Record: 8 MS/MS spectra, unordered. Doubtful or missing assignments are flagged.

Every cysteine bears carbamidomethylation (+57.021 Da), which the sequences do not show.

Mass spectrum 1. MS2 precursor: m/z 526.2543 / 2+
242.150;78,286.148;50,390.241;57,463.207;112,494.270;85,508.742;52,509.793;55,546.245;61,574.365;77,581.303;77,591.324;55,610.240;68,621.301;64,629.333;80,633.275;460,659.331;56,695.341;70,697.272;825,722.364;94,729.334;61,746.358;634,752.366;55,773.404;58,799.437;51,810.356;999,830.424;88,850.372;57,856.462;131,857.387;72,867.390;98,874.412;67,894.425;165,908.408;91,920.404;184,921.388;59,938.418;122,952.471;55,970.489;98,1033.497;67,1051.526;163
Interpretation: LQISM[+15.9949]CQR (0.99)
Intensity explained: 64%
Assigned peaks:
810.356 → y6+
697.272 → y5+
746.358 → y6-CH4SO+
633.275 → y5-CH4SO+
920.404 → y7-H2O+
938.418 → y7+
463.207 → y3+
242.150 → b2+
610.240 → y4+
874.412 → y7-CH4SO+
546.245 → y4-CH4SO+
921.388 → y7-NH3+
286.148 → y2-NH3+

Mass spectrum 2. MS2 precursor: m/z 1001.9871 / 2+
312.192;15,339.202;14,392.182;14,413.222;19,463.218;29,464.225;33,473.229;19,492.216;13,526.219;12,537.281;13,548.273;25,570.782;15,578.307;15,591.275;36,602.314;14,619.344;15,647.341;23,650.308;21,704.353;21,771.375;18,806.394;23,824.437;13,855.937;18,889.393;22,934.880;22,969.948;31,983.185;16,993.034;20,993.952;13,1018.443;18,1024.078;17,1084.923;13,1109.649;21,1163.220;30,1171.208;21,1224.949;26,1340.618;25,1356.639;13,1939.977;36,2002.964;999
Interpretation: YEVALAGPALELHNCM[+15.9949]AK (0.90)
Intensity explained: 68%
Assigned peaks:
2002.964 → precursor+
463.218 → b4+
647.341 → b6+
806.394 → y15++
889.393 → y7+
704.353 → b7+
650.308 → y11++
855.937 → y16++
1018.443 → y8+
619.344 → a6+
392.182 → b3+
1356.639 → y12+

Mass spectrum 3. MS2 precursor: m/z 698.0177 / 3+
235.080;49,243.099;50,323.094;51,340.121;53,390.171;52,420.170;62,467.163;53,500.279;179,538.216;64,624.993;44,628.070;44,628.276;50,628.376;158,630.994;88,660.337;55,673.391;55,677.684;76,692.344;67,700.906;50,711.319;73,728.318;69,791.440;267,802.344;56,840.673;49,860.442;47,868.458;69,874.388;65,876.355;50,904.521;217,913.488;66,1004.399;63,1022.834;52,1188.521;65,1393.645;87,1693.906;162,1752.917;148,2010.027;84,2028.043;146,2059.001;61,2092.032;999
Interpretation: DSHTSVTM[+15.9949]EALLYKPIDR (0.90)
Intensity explained: 58%
Assigned peaks:
2092.032 → precursor+
791.440 → y6+
904.521 → y7+
500.279 → y4+
628.376 → y5+
1752.917 → y15+
728.318 → b7+
868.458 → y15-NH3++
692.344 → precursor-NH3+++
1188.521 → b11+
538.216 → b10++
1004.399 → b9+
340.121 → b3+

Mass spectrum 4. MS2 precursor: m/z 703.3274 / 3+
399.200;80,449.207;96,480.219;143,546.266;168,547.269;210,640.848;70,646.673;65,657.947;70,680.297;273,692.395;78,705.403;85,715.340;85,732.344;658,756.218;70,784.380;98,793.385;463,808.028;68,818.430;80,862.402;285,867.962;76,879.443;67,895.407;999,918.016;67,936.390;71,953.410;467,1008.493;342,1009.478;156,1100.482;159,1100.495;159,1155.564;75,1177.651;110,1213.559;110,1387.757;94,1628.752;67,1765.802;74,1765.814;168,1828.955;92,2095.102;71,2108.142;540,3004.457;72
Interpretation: DNIHAEICFLYWFHDK (0.99)
Intensity explained: 59%
Assigned peaks:
895.407 → y6+
732.344 → y5+
953.410 → b8+
793.385 → b7+
1008.493 → y7+
680.297 → b6+
546.266 → y4+
1765.814 → y13+
1100.482 → b9+
480.219 → b4+
1213.559 → b10+
399.200 → y3+
1155.564 → y8+
936.390 → b8-NH3+
1628.752 → y12+

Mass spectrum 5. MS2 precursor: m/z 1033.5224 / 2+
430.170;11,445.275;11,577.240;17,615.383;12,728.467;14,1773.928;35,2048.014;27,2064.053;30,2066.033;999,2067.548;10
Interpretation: YEHFSSCLSQVLGLLNAK (0.90)
Intensity explained: 94%
Assigned peaks:
2066.033 → precursor+
1773.928 → y16+
577.240 → b4+
728.467 → y7+
615.383 → y6+
445.275 → y4+
430.170 → b3+

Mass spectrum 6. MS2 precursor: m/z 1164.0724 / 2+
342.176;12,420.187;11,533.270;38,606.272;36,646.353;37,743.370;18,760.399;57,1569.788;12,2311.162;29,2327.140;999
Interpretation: SVSYVVEFHPLTGDITMEFR (0.60); other (0.40)
Assigned peaks:
2327.140 → precursor+

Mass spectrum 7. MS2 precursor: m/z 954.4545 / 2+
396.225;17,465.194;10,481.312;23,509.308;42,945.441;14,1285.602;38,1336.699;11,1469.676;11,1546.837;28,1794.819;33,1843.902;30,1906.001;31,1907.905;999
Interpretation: LPQGLPTEETM[+15.9949]SSTCLK (0.60); other (0.40)
Assigned peaks:
1907.905 → precursor+
509.308 → b5+
1794.819 → y16+
481.312 → a5+
396.225 → b4+
945.441 → precursor-H2O++

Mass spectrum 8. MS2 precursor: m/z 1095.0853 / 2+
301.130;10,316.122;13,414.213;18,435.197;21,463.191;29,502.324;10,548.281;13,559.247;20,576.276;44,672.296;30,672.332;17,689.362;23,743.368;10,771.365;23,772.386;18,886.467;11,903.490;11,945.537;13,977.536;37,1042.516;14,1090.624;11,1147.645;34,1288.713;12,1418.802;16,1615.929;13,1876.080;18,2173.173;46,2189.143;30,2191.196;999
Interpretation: NWIEEVTGLGIGTNFQLGLK (0.90)
Intensity explained: 16%
Assigned peaks:
977.536 → y9+
1147.645 → y11+
2189.143 → precursor+
672.296 → b5+
771.365 → b6+
414.213 → b3+
1418.802 → y14+
1042.516 → b9+
1090.624 → y10+
903.490 → y8-NH3+
743.368 → a6+
301.130 → b2+

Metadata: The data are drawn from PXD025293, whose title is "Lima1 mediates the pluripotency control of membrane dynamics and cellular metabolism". The origin of the sample is Mus musculus. Proteins were subjected to digestion with trypsin. The instrument used was timsTOF Pro. Fragment peaks have been charge-reduced to 1+ wherever their charge could be determined.